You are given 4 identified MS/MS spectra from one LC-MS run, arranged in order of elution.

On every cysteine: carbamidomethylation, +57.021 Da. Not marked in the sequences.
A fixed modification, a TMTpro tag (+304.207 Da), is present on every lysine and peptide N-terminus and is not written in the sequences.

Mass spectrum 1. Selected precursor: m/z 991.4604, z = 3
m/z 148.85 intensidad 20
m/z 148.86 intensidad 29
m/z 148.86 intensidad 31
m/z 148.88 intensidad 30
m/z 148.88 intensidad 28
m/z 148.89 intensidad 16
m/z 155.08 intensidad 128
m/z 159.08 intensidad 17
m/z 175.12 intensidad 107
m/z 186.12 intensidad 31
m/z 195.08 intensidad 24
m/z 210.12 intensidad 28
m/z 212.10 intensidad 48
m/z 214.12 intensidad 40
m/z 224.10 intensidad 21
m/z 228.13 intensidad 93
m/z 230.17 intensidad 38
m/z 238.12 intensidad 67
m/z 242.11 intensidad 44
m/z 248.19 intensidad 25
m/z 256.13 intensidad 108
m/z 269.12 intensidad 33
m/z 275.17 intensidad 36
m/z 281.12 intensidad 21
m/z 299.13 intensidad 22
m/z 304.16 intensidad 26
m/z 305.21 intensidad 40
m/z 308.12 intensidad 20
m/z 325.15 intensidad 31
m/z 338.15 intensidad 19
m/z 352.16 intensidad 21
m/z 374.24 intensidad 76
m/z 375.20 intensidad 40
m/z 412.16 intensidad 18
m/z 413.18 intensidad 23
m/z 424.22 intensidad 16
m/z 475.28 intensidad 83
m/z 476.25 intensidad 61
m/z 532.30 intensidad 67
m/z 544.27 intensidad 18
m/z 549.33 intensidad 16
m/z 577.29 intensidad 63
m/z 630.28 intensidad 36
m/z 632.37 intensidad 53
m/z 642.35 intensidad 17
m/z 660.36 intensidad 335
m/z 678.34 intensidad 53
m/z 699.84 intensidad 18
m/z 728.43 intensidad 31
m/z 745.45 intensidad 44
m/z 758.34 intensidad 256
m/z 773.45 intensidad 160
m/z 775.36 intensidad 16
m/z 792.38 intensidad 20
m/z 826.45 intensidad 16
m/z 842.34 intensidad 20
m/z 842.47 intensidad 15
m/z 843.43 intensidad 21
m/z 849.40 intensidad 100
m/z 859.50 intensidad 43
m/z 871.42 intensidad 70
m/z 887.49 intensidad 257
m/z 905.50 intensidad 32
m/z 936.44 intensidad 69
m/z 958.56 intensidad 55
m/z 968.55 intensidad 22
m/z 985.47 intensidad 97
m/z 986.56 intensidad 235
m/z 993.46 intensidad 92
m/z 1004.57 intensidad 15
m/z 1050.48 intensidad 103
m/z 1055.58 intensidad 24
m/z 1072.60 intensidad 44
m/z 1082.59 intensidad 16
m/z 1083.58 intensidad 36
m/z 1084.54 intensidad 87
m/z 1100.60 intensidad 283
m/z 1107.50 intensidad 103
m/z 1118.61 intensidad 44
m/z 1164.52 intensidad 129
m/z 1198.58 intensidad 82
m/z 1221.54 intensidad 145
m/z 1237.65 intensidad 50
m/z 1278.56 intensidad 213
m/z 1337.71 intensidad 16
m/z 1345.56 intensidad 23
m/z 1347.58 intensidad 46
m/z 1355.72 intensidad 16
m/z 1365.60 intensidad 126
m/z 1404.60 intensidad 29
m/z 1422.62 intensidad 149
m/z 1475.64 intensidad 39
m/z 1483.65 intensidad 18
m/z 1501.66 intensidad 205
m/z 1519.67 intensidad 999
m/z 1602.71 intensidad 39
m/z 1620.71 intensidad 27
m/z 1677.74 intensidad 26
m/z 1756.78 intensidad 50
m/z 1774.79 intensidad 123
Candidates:
- S(+79.97)TGQLNVNPGTPGSGGGGGGSGNTTTAER	0.85
- ST(+79.97)GQLNVNPGTPGSGGGGGGSGNTTTAER	0.15
The fragments leave the site open.
Backbone bonds with an ion: 26 of 28 | Taxon: Mus musculus | Measured neutral mass: 2971.359 Da
Assigned peaks, assuming the first:
175.12 → y1
304.16 → y2
375.20 → y3
476.25 → y4
577.29 → y5
678.34 → y6
792.38 → y7
849.40 → y8
936.44 → y9
993.46 → y10
1050.48 → y11
1107.50 → y12
1164.52 → y13
1221.54 → y14
1278.56 → y15
1365.60 → y16
1422.62 → y17
1519.67 → y18
1620.71 → y19
1677.74 → y20
1774.79 → y21
630.28 → b3
758.34 → b4
871.42 → b5
985.47 → b6
1084.54 → b7
1198.58 → b8
775.36 → y7-17
1347.58 → y16-18
1404.60 → y17-18
1501.66 → y18-18
1602.71 → y19-18
1756.78 → y21-18
475.28 → b2-98
532.30 → b3-98
660.36 → b4-98
773.45 → b5-98
887.49 → b6-98
986.56 → b7-98
1100.60 → b8-98
1355.72 → b11-98
843.43 → a5
155.08 → int. PG
159.08 → int. TG
186.12 → int. NV-28
212.10 → int. NP
214.12 → int. NV
224.10 → int. PGS-18
228.13 → int. LN
238.12 → int. PGT-18
242.11 → int. PGS
256.13 → int. PGT
269.12 → int. NPG
299.13 → int. PGSG
413.18 → int. PGSGGG
305.21 → tag ion

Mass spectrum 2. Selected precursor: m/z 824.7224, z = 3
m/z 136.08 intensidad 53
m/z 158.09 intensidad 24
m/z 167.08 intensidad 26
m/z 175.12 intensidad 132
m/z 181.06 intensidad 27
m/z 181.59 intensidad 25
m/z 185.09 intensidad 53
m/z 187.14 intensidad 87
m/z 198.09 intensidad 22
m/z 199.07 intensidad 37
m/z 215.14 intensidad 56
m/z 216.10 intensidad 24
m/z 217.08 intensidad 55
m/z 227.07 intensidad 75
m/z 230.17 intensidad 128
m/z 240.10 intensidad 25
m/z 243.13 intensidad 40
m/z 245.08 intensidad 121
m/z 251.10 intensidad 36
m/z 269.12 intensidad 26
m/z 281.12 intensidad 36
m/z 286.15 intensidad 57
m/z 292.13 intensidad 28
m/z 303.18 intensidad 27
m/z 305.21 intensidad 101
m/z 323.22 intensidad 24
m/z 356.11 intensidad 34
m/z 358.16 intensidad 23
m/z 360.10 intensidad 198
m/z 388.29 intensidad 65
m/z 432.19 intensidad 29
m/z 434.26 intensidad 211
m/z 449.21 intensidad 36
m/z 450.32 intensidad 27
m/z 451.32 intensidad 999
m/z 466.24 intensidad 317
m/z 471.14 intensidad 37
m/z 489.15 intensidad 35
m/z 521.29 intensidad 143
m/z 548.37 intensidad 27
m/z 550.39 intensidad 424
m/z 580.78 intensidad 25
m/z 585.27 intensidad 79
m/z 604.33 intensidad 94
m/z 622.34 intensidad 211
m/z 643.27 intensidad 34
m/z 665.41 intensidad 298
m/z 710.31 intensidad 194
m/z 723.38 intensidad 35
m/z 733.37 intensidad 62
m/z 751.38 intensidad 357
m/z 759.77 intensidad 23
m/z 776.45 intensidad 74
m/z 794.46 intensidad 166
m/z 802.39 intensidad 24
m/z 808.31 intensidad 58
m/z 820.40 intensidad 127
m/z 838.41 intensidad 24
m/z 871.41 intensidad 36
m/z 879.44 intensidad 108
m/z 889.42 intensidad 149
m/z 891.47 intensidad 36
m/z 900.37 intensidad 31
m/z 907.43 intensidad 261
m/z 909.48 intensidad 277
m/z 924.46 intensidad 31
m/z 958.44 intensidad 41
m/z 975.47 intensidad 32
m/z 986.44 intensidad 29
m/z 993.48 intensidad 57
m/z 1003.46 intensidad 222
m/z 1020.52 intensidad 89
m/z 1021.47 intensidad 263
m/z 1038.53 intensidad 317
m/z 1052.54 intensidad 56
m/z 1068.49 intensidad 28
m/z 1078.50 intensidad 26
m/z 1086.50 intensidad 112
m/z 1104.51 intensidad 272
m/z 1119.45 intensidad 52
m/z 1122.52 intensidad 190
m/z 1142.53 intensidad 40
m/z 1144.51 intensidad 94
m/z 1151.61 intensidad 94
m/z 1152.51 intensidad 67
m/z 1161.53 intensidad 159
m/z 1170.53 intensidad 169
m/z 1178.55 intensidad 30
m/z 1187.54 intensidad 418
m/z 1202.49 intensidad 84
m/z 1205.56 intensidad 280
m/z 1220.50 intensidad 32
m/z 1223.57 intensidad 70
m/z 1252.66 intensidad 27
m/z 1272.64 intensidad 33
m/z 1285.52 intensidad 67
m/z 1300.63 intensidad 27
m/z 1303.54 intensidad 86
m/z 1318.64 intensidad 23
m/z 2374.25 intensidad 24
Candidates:
- ESTESS(+79.97)NTTIEDEDVK	0.85
- ESTES(+79.97)SNTTIEDEDVK	0.10
The fragments leave the site open.
Backbone bonds with an ion: 14 of 15 | Taxon: Mus musculus | Measured neutral mass: 2471.145 Da
Assigned peaks, assuming the first:
451.32 → y1
550.39 → y2
665.41 → y3
794.46 → y4
909.48 → y5
1038.53 → y6
1151.61 → y7
1252.66 → y8
434.26 → b1
521.29 → b2
622.34 → b3
751.38 → b4
838.41 → b5
1119.45 → b7
1220.50 → b8
776.45 → y4-18
891.47 → y5-18
1020.52 → y6-18
604.33 → b3-18
733.37 → b4-18
820.40 → b5-18
907.43 → b6-98
1021.47 → b7-98
1122.52 → b8-98
1202.49 → b8-18
1223.57 → b9-98
1303.54 → b9-18
723.38 → a4
187.14 → int. TI-28
198.09 → int. NT-18
199.07 → int. ES-18
215.14 → int. TI
216.10 → int. NT
217.08 → int. ES
227.07 → int. ED-18
243.13 → int. IE
245.08 → int. ED
358.16 → int. IED
360.10 → int. DED
489.15 → int. EDED
305.21 → tag ion

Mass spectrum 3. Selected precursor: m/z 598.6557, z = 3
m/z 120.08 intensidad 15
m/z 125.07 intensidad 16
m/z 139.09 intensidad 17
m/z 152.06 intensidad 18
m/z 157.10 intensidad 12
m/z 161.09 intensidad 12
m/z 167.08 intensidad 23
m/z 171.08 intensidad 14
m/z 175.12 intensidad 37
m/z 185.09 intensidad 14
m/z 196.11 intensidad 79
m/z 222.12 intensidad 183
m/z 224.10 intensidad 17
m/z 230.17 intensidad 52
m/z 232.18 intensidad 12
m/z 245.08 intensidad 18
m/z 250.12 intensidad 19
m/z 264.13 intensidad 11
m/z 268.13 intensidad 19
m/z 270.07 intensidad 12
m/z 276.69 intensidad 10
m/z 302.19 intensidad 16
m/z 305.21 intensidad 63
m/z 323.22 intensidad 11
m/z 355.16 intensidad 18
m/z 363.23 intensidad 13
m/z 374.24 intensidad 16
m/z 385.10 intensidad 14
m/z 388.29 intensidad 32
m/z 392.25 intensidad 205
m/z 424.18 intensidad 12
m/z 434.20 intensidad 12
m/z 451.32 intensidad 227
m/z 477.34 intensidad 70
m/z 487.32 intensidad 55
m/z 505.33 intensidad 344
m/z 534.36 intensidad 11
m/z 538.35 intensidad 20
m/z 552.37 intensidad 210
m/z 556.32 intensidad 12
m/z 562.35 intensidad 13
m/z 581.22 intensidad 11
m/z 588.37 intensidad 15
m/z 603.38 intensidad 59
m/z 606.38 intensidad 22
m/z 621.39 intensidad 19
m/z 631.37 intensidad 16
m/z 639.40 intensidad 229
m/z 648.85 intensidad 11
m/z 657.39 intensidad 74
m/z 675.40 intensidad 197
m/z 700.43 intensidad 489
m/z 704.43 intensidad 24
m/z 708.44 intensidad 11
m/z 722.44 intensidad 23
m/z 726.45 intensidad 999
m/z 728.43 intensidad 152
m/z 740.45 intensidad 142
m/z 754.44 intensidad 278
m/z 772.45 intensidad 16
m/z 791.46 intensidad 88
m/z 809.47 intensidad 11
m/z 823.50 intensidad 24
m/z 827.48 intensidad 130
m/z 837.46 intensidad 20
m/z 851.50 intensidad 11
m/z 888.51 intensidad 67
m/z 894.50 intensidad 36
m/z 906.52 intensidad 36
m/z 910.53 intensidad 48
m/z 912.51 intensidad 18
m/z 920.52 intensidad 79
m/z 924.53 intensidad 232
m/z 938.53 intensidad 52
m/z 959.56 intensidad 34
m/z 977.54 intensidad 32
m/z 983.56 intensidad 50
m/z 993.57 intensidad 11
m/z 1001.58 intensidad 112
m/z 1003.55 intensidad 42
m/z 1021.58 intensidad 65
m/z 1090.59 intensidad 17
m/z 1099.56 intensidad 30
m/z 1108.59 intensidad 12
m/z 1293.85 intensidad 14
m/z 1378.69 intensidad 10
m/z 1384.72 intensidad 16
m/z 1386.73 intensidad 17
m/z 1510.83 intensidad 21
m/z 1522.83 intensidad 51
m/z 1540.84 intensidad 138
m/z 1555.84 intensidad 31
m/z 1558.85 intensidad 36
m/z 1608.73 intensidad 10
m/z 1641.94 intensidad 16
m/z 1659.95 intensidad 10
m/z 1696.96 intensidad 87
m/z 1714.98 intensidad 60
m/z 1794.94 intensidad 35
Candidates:
- SITS(+79.97)PPSTSTK	0.99
Backbone bonds with an ion: 10 of 10 | Taxon: Mus musculus | Measured neutral mass: 1792.945 Da
Assigned peaks:
451.32 → y1
552.37 → y2
276.69 → y2^2
639.40 → y3
740.45 → y4
827.48 → y5
924.53 → y6
1021.58 → y7
392.25 → b1
505.33 → b2
606.38 → b3
534.36 → y2-18
621.39 → y3-18
722.44 → y4-18
809.47 → y5-18
906.52 → y6-18
487.32 → b2-18
588.37 → b3-18
675.40 → b4-98
772.45 → b5-98
477.34 → a2
305.21 → tag ion

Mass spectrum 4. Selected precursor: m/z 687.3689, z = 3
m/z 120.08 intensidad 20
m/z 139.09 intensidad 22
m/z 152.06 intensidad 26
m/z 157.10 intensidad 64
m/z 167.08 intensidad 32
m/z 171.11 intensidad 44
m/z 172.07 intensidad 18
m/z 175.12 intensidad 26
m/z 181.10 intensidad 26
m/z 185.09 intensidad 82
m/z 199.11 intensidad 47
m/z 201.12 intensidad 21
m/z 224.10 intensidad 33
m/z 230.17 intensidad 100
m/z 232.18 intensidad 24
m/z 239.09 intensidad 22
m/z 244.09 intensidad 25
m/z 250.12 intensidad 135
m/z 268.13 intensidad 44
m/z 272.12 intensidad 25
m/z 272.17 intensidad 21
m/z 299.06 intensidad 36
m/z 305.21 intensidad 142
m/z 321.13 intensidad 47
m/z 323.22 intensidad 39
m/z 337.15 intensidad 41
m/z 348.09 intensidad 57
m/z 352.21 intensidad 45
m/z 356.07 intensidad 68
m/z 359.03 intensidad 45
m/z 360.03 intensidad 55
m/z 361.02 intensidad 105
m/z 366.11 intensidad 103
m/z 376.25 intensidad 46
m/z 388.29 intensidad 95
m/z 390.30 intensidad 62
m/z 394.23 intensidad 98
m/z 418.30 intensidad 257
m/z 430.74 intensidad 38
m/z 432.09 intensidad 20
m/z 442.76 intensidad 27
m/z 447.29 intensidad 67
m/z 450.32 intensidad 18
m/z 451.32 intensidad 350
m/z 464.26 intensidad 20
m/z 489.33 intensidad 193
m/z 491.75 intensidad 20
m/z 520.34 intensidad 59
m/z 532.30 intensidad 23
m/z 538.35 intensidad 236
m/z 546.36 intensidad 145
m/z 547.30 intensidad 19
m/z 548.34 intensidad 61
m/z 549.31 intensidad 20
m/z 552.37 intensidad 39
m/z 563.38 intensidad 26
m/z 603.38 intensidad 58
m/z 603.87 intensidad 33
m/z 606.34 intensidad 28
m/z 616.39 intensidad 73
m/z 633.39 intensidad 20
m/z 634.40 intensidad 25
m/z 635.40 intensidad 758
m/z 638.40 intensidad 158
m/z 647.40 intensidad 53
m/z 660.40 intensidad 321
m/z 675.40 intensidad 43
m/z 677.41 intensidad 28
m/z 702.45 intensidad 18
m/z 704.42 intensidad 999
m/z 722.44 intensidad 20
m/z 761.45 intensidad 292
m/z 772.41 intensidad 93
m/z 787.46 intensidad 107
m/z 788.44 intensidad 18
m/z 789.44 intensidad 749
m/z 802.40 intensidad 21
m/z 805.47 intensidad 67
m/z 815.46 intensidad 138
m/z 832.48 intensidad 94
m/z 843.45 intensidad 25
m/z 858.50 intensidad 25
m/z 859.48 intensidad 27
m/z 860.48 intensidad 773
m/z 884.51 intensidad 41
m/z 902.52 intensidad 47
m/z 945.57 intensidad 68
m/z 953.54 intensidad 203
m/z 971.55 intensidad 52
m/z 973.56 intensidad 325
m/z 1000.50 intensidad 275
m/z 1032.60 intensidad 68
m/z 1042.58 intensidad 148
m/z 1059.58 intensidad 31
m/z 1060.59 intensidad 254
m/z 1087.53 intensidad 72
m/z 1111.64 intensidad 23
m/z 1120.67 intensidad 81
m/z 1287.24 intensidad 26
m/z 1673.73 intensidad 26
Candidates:
- LAGNEALSPTS(+79.97)PSK	0.98
Backbone bonds with an ion: 12 of 13 | Taxon: Mus musculus | Measured neutral mass: 2059.085 Da
Assigned peaks:
451.32 → y1
538.35 → y2
635.40 → y3
802.40 → y4
1000.50 → y6
1087.53 → y7
418.30 → b1
489.33 → b2
546.36 → b3
660.40 → b4
789.44 → b5
860.48 → b6
973.56 → b7
1060.59 → b8
520.34 → y2-18
704.42 → y4-98
805.47 → y5-98
902.52 → y6-98
491.75 → y6-18^2
772.41 → b5-17
843.45 → b6-17
1042.58 → b8-18
390.30 → a1
761.45 → a5
832.48 → a6
945.57 → a7
1032.60 → a8
157.10 → int. SP-28
167.08 → int. SP-18
171.11 → int. PT-28
172.07 → int. GN
181.10 → int. PT-18
185.09 → int. SP
199.11 → int. PT
201.12 → int. LS
244.09 → int. NE
348.09 → int. PTS(+79.97)-18
366.11 → int. PTS(+79.97)
305.21 → tag ion

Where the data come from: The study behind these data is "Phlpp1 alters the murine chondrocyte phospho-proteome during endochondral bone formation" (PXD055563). The sample comes from Mus musculus. Recorded for this sample: material: chondrocytes; extract: phosphopeptide enriched (Fe-NTA); fraction: 12. Proteins were cut into peptides with trypsin. Tandem mass spectra were obtained on Orbitrap Fusion Lumos.